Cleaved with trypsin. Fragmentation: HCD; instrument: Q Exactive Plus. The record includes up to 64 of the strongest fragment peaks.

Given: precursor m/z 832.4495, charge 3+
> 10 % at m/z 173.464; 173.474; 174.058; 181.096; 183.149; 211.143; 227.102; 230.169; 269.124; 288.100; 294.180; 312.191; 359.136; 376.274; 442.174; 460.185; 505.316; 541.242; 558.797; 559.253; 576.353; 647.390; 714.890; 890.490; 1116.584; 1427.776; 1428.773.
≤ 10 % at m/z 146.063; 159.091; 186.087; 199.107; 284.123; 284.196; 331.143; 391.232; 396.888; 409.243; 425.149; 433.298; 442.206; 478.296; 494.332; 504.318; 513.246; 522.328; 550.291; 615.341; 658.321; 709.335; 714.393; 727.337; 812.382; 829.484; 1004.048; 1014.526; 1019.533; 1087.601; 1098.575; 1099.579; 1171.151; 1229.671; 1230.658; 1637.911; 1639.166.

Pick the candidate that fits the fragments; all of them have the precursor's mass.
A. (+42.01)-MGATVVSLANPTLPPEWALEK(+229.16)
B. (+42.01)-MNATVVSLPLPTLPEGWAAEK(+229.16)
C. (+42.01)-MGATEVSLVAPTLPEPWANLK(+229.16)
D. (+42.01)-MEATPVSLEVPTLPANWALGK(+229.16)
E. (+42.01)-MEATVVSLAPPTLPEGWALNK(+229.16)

(+42.01)-MNATVVSLPLPTLPEGWAAEK(+229.16), labeled B. Count of matched b and y ions: 3 for A, 19 for B, 2 for C, 3 for D and 2 for E.

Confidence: confident
Explained peaks:
376.274	y1
505.316	y2
576.353	y3
647.390	y4
890.490	y6
1019.533	y7
1116.584	y8
558.797	y8++
1229.671	y9
615.341	y9++
1427.776	y11
714.393	y11++
1637.911	y13
174.058	b1
288.100	b2
359.136	b3
460.185	b4
559.253	b5
658.321	b6
1098.575	y8-H2O
442.174	b4-H2O
541.242	b5-H2O
727.337	b7-H2O
146.063	a1
331.143	a3
181.096	internal PT-H2O
183.149	internal LP-CO
186.087	internal NA
199.107	internal PT
211.143	internal LP
227.102	internal PE
284.123	internal PEG
294.180	internal LPT-H2O
312.191	internal LPT
409.243	internal PLPT
522.328	internal PLPTL
159.091	imm(W)
230.169	cleaved tag
714.890	y11++ M+1
1099.579	y8-H2O M+1
1428.773	y11 M+1